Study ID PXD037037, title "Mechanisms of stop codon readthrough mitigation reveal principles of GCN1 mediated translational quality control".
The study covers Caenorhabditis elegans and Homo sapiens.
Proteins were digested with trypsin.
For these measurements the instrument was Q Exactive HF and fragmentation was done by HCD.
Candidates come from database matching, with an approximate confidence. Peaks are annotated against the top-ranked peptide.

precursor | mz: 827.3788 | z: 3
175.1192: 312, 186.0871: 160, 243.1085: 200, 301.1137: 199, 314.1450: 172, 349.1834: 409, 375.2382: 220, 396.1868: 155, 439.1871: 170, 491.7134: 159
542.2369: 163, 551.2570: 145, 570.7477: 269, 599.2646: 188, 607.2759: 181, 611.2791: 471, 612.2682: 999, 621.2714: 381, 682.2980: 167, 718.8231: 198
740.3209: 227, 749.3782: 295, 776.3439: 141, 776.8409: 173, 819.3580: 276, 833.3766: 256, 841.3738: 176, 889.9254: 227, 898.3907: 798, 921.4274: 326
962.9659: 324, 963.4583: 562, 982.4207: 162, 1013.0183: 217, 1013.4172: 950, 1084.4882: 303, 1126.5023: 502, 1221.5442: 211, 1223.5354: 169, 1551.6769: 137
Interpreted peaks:
- b11-H2O++, 612.2682
- y9, 1013.4172
- y8, 898.3907
- y10, 1126.5023
- y5, 611.2791
- y3, 349.1834
- b11++, 621.2714
- y1, 175.1192
- b7, 819.3580
- b10++, 570.7477
- y6, 740.3209
- b3, 301.1137
- y7, 841.3738
- b11-H2O, 1223.5354
- b6, 682.2980
- b9++, 542.2369
- b8, 982.4207
- b8++, 491.7134
- b4-H2O, 396.1868
- b5, 551.2570
Match: GDQLHMHYTGTLLDGTEFDSSR
Confidence in the match: secure, 99%
PTMs: none; Monoisotopic mass: 2479.1074 Da; Precursor error: +2.9 ppm; Cleavages seen: 16 of 21; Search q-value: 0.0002; Source protein: peptidylprolyl isomerase (fkb-1, Q20107); Residues: 45-66; Neutral mass: 2479.115 Da; Residues the ladder does not order: G1-Q3, L4-H5, F18-D19
Further peaks fit a co-eluting peptide: AAANQVFLLDSGAHYGDGTTDVTR (3+), giving y3 375.2382, y7 749.3782, y9 921.4274, y10 1084.4882, y11 1221.5442, y15 1551.6769